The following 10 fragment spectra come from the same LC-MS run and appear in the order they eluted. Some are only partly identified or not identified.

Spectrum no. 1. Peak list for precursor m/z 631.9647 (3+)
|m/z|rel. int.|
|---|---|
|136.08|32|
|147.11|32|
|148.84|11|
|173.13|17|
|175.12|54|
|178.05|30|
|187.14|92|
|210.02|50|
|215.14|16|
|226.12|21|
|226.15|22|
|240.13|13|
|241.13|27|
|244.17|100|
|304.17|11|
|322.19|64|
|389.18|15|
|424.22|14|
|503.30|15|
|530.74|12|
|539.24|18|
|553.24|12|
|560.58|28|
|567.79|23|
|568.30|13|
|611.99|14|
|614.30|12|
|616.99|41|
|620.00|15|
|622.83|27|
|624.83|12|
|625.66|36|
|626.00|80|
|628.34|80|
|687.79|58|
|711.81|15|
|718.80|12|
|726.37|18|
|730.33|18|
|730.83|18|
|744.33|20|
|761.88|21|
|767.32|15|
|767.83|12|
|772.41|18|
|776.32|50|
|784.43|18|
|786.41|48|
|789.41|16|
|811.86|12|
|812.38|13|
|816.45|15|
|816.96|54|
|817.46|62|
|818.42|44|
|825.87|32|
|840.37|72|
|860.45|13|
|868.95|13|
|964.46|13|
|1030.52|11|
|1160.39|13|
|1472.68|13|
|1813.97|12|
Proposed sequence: TLKEAC(cam)DQHGPDLYPK plus a sodium ion in place of a proton (+21.982 Da), site not determined (prob. 70%); alternatively TLKEAC(cam)DQHGPDIYPK + a sodium ion in place of a proton (+21.982 Da) (site open) (prob. 15%)
I/L variants: identical fragment masses.
Explained peaks for the first candidate:
| m/z | ion |
|---|---|
| 136.08 | imm Y |
| 147.11 | y1 |
| 187.14 | a2 |
| 215.14 | b2 |
| 226.15 | y2-H2O |
| 244.17 | y2 |
| 553.24 | b9++ |
| 560.58 | y14+++ |
| 687.79 | b12++ |
| 711.81 | y12++ |
| 744.33 | b13++ |
| 767.32 | y13-H2O++ |
| 776.32 | y13++ |
| 789.41 | y7 |
| 825.87 | b14++ |
| 840.37 | y14++ |

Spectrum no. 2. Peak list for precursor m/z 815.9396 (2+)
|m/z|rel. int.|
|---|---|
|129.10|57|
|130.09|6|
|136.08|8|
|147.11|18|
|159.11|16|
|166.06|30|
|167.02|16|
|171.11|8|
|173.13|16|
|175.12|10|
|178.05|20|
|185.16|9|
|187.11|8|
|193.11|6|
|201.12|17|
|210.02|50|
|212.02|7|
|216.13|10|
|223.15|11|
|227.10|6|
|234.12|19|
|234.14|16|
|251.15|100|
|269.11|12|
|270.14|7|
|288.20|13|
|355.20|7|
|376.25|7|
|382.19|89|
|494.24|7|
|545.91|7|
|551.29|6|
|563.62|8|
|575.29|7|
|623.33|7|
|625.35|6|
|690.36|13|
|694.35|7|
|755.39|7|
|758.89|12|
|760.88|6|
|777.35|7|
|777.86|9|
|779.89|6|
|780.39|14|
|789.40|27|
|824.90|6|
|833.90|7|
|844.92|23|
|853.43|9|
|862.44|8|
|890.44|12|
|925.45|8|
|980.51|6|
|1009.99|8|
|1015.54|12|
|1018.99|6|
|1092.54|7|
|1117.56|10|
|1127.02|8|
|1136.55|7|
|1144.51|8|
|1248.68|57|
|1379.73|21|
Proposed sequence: IHMPEKTAVEFLSK with an M+1 precursor (prob. 90%)
Explained peaks:
| m/z | ion |
|---|---|
| 129.10 | y1-H2O |
| 130.09 | y1-NH3 |
| 147.11 | y1 |
| 216.13 | y2-H2O |
| 223.15 | a2 |
| 234.14 | y2 |
| 251.15 | b2 |
| 355.20 | int(PEK) |
| 382.19 | b3 |
| 623.33 | y5 |
| 690.36 | y12++ |
| 758.89 | y13++ |
| 890.44 | b8-H2O |
| 1248.68 | y11 |
| 1379.73 | y12 |

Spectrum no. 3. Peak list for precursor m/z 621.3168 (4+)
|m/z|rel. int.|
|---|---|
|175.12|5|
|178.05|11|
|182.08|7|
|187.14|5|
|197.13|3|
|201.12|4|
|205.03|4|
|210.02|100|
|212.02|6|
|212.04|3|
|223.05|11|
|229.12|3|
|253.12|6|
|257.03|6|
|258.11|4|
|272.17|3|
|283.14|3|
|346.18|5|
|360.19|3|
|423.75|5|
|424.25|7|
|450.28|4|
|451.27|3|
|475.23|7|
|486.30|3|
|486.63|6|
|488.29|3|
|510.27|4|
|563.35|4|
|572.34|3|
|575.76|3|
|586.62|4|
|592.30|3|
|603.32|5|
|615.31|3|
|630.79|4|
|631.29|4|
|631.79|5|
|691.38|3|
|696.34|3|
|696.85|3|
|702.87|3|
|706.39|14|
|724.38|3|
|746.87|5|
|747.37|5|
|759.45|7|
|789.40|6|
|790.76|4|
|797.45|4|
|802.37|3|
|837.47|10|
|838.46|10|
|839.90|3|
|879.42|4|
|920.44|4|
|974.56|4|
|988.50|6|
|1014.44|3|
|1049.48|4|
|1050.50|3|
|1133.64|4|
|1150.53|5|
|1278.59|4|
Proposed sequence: FAKPVYPGQTLQTEMWKEGNR with an M+2 precursor (prob. 98%)
Explained peaks:
| m/z | ion |
|---|---|
| 175.12 | y1 |
| 272.17 | b5++ |
| 283.14 | int(PGQ) |
| 346.18 | y3 |
| 360.19 | int(PVY) |
| 475.23 | y4 |
| 488.29 | int(KPVY) |
| 575.76 | y9++ |
| 592.30 | y15+++ |
| 603.32 | y5 |
| 630.79 | y10-H2O++ |
| 631.29 | y10-NH3++ |
| 631.79 | y10-NH3++ isotope |
| 696.34 | y11++ |
| 706.39 | b6 |
| 746.87 | y12++ |
| 747.37 | y12++ isotope |
| 789.40 | y6 |
| 802.37 | y13-NH3++ |
| 879.42 | y15-NH3++ |
| 920.44 | y7 |
| 1049.48 | y8 |
| 1150.53 | y9 |
| 1278.59 | y10 |

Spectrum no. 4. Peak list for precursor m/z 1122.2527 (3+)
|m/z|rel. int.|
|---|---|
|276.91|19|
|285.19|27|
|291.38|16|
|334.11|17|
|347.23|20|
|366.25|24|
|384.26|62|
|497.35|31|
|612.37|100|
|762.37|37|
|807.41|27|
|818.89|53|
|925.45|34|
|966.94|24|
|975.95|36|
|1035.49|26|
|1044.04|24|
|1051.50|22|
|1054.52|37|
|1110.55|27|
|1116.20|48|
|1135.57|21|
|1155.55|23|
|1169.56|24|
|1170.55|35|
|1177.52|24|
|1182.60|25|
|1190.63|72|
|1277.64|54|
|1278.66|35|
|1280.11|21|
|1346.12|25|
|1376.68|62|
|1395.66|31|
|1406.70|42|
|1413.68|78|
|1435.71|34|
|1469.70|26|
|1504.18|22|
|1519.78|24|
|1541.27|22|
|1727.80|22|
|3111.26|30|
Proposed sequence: VGKVIDPVTGKPC(cam)AGTTYLESPLSSETTQLSK with an M+1 precursor (prob. 90%)
Explained peaks:
| m/z | ion |
|---|---|
| 285.19 | b3 |
| 347.23 | y3 |
| 366.25 | b4-H2O |
| 384.26 | b4 |
| 497.35 | b5 |
| 612.37 | b6 |
| 1044.04 | b20++ |
| 1190.63 | y11 |
| 1277.64 | y12 |
| 1376.68 | y26++ |
| 1406.70 | y13 |
| 1519.78 | y14 |

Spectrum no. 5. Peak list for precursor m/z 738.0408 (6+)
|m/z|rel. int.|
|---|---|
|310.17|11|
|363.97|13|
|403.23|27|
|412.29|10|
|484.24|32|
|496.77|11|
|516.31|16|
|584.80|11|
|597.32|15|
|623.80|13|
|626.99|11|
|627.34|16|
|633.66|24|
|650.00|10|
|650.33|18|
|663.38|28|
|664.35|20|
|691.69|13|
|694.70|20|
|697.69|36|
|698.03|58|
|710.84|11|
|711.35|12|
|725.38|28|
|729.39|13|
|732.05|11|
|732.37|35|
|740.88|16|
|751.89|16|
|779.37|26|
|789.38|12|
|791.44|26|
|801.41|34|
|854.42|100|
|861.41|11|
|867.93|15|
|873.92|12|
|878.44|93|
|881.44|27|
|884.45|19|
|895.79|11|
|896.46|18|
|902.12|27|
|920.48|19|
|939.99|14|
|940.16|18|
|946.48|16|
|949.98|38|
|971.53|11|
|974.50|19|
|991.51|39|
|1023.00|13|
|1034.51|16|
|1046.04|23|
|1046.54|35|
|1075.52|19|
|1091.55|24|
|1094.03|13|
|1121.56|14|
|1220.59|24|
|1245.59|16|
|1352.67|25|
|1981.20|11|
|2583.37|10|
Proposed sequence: LVKAFQYVETHGEVC(cam)PANWTPDSPTIKPSPAASKEYFQK with an M+2 precursor (prob. 55%); alternatively LVKAFQYVETHGEVC(cam)PAN(deam)WTPDSPTIKPSPAASKEYFQK with an M+1 precursor (prob. 5%)
The extra dalton could be deamidation or an isotope peak.
Explained peaks for the first candidate:
| m/z | ion |
|---|---|
| 412.29 | b4 |
| 584.80 | y10++ |
| 626.99 | y17+++ |
| 650.33 | b11-NH3++ |
| 697.69 | y19+++ |
| 698.03 | y19+++ isotope |
| 732.37 | y13-NH3++ |
| 740.88 | y13++ |
| 751.89 | b13++ |
| 801.41 | b14++ |
| 881.44 | b15++ |
| 896.46 | y16++ |
| 939.99 | y17++ |
| 1046.04 | y19++ |
| 1046.54 | y19++ isotope |
| 1245.59 | y33+++ |
| 1352.67 | y12 |

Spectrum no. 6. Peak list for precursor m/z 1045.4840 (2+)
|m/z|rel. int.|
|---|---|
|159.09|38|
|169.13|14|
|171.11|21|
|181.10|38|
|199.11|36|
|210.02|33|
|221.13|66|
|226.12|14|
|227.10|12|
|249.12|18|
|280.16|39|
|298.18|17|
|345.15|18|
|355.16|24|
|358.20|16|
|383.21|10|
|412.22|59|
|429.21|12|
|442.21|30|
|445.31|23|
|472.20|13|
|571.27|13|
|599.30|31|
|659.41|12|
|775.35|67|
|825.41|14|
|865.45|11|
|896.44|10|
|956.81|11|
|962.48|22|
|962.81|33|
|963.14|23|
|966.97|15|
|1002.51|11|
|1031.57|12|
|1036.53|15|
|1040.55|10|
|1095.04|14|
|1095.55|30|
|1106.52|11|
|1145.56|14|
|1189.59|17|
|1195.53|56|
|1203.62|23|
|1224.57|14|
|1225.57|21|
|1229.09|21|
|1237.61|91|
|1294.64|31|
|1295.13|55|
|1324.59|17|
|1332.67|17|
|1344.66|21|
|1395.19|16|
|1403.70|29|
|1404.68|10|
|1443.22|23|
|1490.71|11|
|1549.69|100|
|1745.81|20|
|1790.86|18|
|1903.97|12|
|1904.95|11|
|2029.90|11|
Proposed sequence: SAWPVPQEPSMEYQDAVR (prob. 70%)
Explained peaks:
| m/z | ion |
|---|---|
| 159.09 | imm W |
| 345.15 | b3 |
| 355.16 | int(PQE) |
| 383.21 | int(WPV) |
| 442.21 | b4 |
| 775.35 | y13++ |
| 1195.53 | y10 |
| 1324.59 | y11 |
| 1549.69 | y13 |
| 1745.81 | y15 |

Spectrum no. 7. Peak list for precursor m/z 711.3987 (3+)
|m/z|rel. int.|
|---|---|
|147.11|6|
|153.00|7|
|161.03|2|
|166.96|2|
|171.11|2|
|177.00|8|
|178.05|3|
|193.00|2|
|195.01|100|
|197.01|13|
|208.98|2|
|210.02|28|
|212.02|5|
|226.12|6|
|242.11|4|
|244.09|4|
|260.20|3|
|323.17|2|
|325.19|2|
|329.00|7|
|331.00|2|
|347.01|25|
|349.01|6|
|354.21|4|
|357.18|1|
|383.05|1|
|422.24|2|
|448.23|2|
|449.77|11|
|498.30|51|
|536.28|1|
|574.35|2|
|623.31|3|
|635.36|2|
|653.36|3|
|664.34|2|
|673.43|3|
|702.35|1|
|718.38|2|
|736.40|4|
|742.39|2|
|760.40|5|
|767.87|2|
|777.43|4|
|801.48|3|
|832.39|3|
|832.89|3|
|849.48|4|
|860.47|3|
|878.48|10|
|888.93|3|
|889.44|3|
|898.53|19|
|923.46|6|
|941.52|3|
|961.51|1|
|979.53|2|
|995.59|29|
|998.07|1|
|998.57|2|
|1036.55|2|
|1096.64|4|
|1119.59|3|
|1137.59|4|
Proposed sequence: ASTPQKFYLTPPQVNSILK (prob. 99%)
Explained peaks:
| m/z | ion |
|---|---|
| 147.11 | y1 |
| 242.11 | b3-H2O |
| 260.20 | y2 |
| 323.17 | int(PPQ) |
| 325.19 | int(PQV) |
| 354.21 | int(PQK) |
| 357.18 | b4 |
| 422.24 | int(PPQV) |
| 449.77 | y8++ |
| 498.30 | y9++ |
| 536.28 | int(PPQVN) |
| 574.35 | y5 |
| 623.31 | int(PPQVNS) |
| 664.34 | int(PQKFY) |
| 673.43 | y6 |
| 742.39 | b7-H2O |
| 760.40 | b7 |
| 777.43 | int(PQKFYL) |
| 801.48 | y7 |
| 898.53 | y8 |
| 923.46 | b8 |
| 995.59 | y9 |
| 1036.55 | b9 |
| 1096.64 | y10 |
| 1119.59 | b10-H2O |
| 1137.59 | b10 |

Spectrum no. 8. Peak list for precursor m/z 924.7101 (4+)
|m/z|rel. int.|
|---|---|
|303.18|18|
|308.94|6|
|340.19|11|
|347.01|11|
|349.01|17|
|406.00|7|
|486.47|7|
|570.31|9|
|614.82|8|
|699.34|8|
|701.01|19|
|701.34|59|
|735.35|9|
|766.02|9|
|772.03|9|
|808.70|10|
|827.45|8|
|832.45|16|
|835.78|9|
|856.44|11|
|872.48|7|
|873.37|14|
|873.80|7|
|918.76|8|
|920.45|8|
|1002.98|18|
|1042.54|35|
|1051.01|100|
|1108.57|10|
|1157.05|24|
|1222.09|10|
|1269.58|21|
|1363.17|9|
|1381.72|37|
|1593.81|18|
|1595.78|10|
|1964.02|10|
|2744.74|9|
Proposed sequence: VSTDLLREGAPIEPDPPVSHWKPEAVYYEDGAR with an M+2 precursor (prob. 90%)
Explained peaks:
| m/z | ion |
|---|---|
| 303.18 | y3 |
| 340.19 | int(PIE) |
| 570.31 | b11++ |
| 699.34 | y12++ |
| 701.01 | y18+++ |
| 701.34 | y18+++ isotope |
| 873.37 | y7 |
| 1042.54 | b10 |
| 1051.01 | y18++ |
| 1157.05 | y20++ |
| 1269.58 | y11 |
| 1381.72 | b13 |
| 1593.81 | b15 |

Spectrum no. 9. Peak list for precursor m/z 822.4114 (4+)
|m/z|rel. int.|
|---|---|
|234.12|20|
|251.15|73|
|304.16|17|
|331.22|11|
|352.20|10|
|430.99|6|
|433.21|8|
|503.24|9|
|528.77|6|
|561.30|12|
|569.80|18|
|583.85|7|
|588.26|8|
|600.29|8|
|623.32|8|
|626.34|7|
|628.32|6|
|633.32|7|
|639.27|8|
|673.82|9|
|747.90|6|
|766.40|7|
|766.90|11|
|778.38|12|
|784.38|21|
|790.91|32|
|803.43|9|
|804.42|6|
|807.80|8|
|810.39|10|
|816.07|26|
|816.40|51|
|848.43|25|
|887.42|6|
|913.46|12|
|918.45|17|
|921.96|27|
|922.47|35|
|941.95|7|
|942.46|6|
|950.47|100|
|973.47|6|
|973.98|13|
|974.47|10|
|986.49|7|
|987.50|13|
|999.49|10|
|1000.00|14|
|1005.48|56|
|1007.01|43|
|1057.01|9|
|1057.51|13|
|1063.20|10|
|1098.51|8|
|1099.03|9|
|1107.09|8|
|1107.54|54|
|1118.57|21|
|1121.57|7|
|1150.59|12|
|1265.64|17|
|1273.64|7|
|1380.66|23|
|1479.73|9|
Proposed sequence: VPEFDGKNVSSILGFDSNQLPANAPIEDRR with an M+1 precursor (prob. 90%)
Explained peaks:
| m/z | ion |
|---|---|
| 331.22 | y2 |
| 433.21 | int(LGFD) |
| 569.80 | y10++ |
| 588.26 | b5 |
| 626.34 | y11++ |
| 628.32 | b12-H2O++ |
| 790.91 | y14++ |
| 848.43 | y15++ |
| 887.42 | b8 |
| 921.96 | y16++ |
| 922.47 | y16++ isotope |
| 941.95 | y17-NH3++ |
| 950.47 | y17++ |
| 986.49 | b9 |
| 987.50 | y27+++ |
| 1007.01 | y18++ |
| 1121.57 | y10-NH3 |
| 1150.59 | y21++ |
| 1273.64 | b12 |

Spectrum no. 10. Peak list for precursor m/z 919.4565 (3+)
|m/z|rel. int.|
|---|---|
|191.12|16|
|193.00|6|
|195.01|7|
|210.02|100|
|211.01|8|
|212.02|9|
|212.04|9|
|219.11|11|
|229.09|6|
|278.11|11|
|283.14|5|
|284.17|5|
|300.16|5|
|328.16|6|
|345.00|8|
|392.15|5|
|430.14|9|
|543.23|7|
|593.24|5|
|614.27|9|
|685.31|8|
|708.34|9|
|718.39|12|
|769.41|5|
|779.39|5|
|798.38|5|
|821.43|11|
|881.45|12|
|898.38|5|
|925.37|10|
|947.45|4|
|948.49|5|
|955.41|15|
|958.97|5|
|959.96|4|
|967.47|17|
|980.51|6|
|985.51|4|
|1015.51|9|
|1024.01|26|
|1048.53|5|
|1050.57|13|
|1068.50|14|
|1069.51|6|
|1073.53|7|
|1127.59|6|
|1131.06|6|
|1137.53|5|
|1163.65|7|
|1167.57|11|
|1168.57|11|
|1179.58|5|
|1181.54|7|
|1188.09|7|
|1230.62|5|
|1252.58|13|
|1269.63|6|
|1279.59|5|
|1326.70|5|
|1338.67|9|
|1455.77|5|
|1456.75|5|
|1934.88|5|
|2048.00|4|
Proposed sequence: AFYNNVLGEYEEYITKLFNYHK with an M+1 precursor (prob. 85%); alternatively AFYNN(deam)VLGEYEEYITKLFNYHK (prob. 10%)
The extra dalton could be deamidation or an isotope peak.
Explained peaks for the first candidate:
| m/z | ion |
|---|---|
| 191.12 | a2 |
| 219.11 | b2 |
| 284.17 | y2 |
| 300.16 | int(LGE) |
| 328.16 | int(NNV) |
| 392.15 | int(YNN) |
| 593.24 | b5-NH3 |
| 708.34 | y5 |
| 821.43 | y6 |
| 958.97 | b16-H2O++ |
| 967.47 | y15++ |
| 1015.51 | b17-H2O++ |
| 1024.01 | y16++ |
| 1050.57 | y8 |
| 1073.53 | y17++ |
| 1163.65 | y9 |
| 1326.70 | y10 |
| 1455.77 | y11 |
| 1934.88 | b16 |
| 2048.00 | b17 |

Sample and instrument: The study's record names Homo sapiens and Mus musculus. Peptides were produced with trypsin as the protease. The data come from Q Exactive.